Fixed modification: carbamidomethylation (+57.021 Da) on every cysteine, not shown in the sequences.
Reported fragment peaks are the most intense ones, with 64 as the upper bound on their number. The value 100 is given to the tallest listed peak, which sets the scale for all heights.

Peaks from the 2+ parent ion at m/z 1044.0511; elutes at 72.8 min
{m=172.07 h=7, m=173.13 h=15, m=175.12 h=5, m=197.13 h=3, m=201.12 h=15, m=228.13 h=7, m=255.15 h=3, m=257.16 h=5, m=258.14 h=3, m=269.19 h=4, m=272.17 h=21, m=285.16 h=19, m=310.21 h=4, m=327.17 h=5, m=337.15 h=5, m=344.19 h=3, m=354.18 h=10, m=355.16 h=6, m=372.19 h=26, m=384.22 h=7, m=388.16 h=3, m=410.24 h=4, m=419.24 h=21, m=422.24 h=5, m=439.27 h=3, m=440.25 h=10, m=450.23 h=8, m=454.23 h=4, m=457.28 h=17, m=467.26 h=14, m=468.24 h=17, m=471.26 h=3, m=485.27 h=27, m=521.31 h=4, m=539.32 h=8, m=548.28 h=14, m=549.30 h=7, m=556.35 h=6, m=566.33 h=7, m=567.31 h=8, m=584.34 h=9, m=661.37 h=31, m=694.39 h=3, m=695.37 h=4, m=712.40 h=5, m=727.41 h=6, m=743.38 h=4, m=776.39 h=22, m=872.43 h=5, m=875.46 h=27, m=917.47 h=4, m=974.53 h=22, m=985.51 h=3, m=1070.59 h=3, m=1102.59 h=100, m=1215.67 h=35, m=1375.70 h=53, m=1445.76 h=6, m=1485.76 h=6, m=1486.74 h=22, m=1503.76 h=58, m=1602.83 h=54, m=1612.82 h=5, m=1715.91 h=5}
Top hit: SIGNIVQCIGAVVDIEFPR 0.99
Formula: C92H151N25O28S
Explained intensity: 88%
Cleavages seen: 16 of 18
Protein: ATP synthase subunit beta (atpD, Q0K5M7)
Taxon: Cupriavidus necator
Precursor neutral mass: 2086.088 Da
Residues whose order the peaks leave open: S1-I2, G10-A11
Annotated peaks: int(GN) = 172.07 | a2 = 173.13 | y1 = 175.12 | b2 = 201.12 | int(NI) = 228.13 | y2-17 = 255.15 | b3 = 258.14 | y2 = 272.17 | int(IGN) = 285.16 | a4 = 344.19 | b4-18 = 354.18 | b4-17 = 355.16 | b4 = 372.19 | int(GNIV) = 384.22 | int(VQC) = 388.16 | y3 = 419.24 | a5 = 457.28 | b5-18 = 467.26 | b5-17 = 468.24 | b5 = 485.27 | y4 = 548.28 | a6 = 556.35 | b6-18 = 566.33 | b6-17 = 567.31 | b6 = 584.34 | y5 = 661.37 | b7-18 = 694.39 | b7-17 = 695.37 | b7 = 712.40 | y13-18^2 = 743.38 | y6 = 776.39 | b8 = 872.43 | y7 = 875.46 | y8 = 974.53 | b9 = 985.51 | y10 = 1102.59 | y11 = 1215.67 | y12 = 1375.70 | y13-18 = 1485.76 | y13-17 = 1486.74 | y13 = 1503.76 | y14 = 1602.83 | y15 = 1715.91

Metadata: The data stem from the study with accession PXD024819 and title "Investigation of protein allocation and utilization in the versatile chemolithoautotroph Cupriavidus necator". Species: Cupriavidus necator H16. Recorded for this sample: strain: H16 (DSM 428); genome: GCA_000009285.2; material: whole cells; setting: chemostat steady state; medium: minimal medium, ammonium limitation (fructose carbon source); dilution rate: 0.25 per hour. Proteins were subjected to digestion with trypsin. Run on Q Exactive HF, fragmented with HCD.